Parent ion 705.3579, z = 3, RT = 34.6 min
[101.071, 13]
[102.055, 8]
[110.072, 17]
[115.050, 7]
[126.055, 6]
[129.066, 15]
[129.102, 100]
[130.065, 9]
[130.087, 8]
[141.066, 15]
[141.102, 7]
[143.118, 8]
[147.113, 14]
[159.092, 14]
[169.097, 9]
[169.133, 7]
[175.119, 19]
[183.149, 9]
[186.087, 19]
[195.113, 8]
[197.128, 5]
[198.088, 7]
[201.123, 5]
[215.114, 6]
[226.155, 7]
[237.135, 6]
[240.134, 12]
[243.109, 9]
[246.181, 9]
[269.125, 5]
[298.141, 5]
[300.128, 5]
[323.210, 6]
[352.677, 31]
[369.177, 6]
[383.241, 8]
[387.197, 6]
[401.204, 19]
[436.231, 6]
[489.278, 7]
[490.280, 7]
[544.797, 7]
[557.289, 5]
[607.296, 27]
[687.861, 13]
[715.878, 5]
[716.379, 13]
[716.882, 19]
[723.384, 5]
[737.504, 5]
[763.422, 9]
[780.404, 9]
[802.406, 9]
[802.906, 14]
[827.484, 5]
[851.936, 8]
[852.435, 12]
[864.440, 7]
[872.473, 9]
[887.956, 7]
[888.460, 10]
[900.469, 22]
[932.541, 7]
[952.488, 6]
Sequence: KEEPAEAVGDWRKNIEDK (fairly confident)
Mods: none
Calculated monoisotopic mass: 2113.0440 Da
Precursor mass error: +3.7 ppm
Explained intensity: 25%
Bond coverage: 4 of 17
From protein: Troponin I (B9VJM2)
Protein positions: 144-161
Measured neutral mass: 2113.052 Da
Order not fixed by the main ion series: K1-E3, P4-E6, A7-D10, W11-D17
Peak labels: y1 (147.113), y8 2+ (544.797), y12 2+ (715.878), y15 2+ (864.440), y1-H2O (129.102), y1-NH3 (130.087), b2-H2O (240.134), b3-H2O (369.177), immonium E (102.055), immonium W (159.092)

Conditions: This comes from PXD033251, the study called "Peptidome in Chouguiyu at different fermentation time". Taxon: Siniperca chuatsi. Experimental condition: material: fermented fish (Chouguiyu); treatment: spontaneous fermentation; time: 8 days fermentation; extract: peptide extract (0.01 M HCl, ethanol deproteinised). No protease digestion was performed before the peptides were measured. Note that the data were acquired on Q Exactive HF with HCD fragmentation.